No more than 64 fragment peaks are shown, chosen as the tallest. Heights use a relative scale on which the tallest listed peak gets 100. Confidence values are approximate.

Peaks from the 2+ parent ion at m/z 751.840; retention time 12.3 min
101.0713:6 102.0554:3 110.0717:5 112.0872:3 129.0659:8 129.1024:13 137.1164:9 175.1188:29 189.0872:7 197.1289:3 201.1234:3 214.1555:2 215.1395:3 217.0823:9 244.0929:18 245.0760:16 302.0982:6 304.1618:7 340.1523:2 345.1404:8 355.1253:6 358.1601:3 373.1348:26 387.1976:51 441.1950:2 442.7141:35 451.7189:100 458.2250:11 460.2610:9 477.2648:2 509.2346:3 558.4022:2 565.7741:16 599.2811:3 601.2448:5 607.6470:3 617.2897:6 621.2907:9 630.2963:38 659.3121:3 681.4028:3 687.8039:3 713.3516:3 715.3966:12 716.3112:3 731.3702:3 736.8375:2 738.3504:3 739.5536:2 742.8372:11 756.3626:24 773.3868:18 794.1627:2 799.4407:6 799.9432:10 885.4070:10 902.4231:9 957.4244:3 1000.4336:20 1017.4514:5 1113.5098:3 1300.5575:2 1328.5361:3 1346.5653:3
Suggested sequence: AGDEIDEPSERER [99%]
Elemental formula: C59H95N19O27
Calculated mass: 1501.6645 Da
Matched intensity: 81%
Backbone bonds with an ion: 10 of 12
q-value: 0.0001
Source protein: Zinc finger protein 512 (ZNF512, Q96ME7)
Protein positions: 228-240
Organism: Homo sapiens
Peak labels:
| m/z | ion |
|---|---|
| 101.0713 | a2 |
| 102.0554 | immonium E |
| 112.0872 | immonium R-NH3 |
| 129.0659 | b2 |
| 175.1188 | y1 |
| 189.0872 | internal-SE-CO |
| 217.0823 | internal-SE |
| 244.0929 | b3 |
| 245.0760 | internal-DE |
| 302.0982 | internal-GDE |
| 304.1618 | y2 |
| 340.1523 | internal-DEI-H2O |
| 345.1404 | a4 |
| 355.1253 | b4-H2O |
| 358.1601 | internal-DEI |
| 373.1348 | b4 |
| 387.1976 | y6(2+) |
| 442.7141 | y7-H2O(2+) |
| 451.7189 | y7(2+) |
| 460.2610 | y3 |
| 509.2346 | y8(2+) |
| 565.7741 | y9(2+) |
| 599.2811 | internal-PSERE |
| 601.2448 | b6 |
| 621.2907 | y10-H2O(2+) |
| 630.2963 | y10(2+) |
| 659.3121 | y5-NH3 |
| 687.8039 | y11(2+) |
| 716.3112 | y12(2+) |
| 742.8372 | prec-H2O(2+) |
| 756.3626 | y6-NH3 |
| 773.3868 | y6 |
| 885.4070 | y7-NH3 |
| 902.4231 | y7 |
| 1000.4336 | y8-NH3 |
| 1017.4514 | y8 |
| 1113.5098 | y9-NH3 |

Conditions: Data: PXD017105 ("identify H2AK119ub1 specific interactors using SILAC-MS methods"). Source organism: Homo sapiens. The sample: strain: HEK293T; material: nuclear extract pull-down; extract: mononucleosome pull-down, in-gel digest; bait: H2AK119ub1 mononucleosome and unmodified H2A mononucleosome mixed. Proteolysis was carried out with trypsin. Which instrument and fragmentation? Q Exactive and HCD.